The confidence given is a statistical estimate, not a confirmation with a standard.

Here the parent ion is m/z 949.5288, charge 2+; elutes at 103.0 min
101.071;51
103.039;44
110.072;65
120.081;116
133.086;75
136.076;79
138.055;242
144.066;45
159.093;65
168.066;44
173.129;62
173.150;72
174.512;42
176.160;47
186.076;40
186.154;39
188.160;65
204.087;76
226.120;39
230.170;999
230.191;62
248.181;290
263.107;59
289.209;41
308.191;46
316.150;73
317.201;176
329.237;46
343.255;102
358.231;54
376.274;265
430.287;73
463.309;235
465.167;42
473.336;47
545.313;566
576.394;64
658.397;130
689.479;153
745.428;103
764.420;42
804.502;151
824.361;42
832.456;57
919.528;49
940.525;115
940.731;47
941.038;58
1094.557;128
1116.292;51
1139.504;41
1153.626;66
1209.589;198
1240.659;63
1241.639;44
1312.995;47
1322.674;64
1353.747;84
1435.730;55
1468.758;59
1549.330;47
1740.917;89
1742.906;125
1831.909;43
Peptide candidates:
1. (tmt)-SLDISSFDDLISK(tmt) (confidence 99%)
Elemental formula: C79[13C]8H142N16[15N]2O28; Precursor mass error: -1.0 ppm; Share of listed intensity explained: 61%; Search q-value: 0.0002; Termini: one end was not made by the enzyme; Order not fixed by the main ion series: none
Annotation:
101.071;51 = ?
103.039;44 = ?
110.072;65 = ?
120.081;116 = imm. F
133.086;75 = ?
136.076;79 = ?
138.055;242 = ?
144.066;45 = ?
159.093;65 = ?
168.066;44 = ?
173.129;62 = ?
173.150;72 = ?
174.512;42 = ?
176.160;47 = ?
186.076;40 = ?
186.154;39 = ?
188.160;65 = ?
204.087;76 = ?
226.120;39 = ?
230.170;999 = whole tag
230.191;62 = ?
248.181;290 = ?
263.107;59 = ?
289.209;41 = a1
308.191;46 = ?
316.150;73 = int DIS
317.201;176 = b1
329.237;46 = ?
343.255;102 = ?
358.231;54 = ?
376.274;265 = y1
430.287;73 = b2
463.309;235 = y2
465.167;42 = ?
473.336;47 = ?
545.313;566 = b3
576.394;64 = y3
658.397;130 = b4
689.479;153 = y4
745.428;103 = b5
764.420;42 = ?
804.502;151 = y5
824.361;42 = ?
832.456;57 = b6
919.528;49 = y6
940.525;115 = prec-18^2+
940.731;47 = ?
941.038;58 = ?
1094.557;128 = b8
1116.292;51 = ?
1139.504;41 = ?
1153.626;66 = y8
1209.589;198 = b9
1240.659;63 = y9
1241.639;44 = ?
1312.995;47 = ?
1322.674;64 = b10
1353.747;84 = y10
1435.730;55 = b11
1468.758;59 = y11
1549.330;47 = ?
1740.917;89 = ?
1742.906;125 = ?
1831.909;43 = ?

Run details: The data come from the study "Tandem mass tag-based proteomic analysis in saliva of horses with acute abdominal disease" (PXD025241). organism=Equus caballus. Experimental condition: material: saliva; mixed conditions: acute abdominal disease and healthy horses with pooled internal standard. Protein digestion was performed with trypsin. What were the spectra measured on? Q Exactive Plus.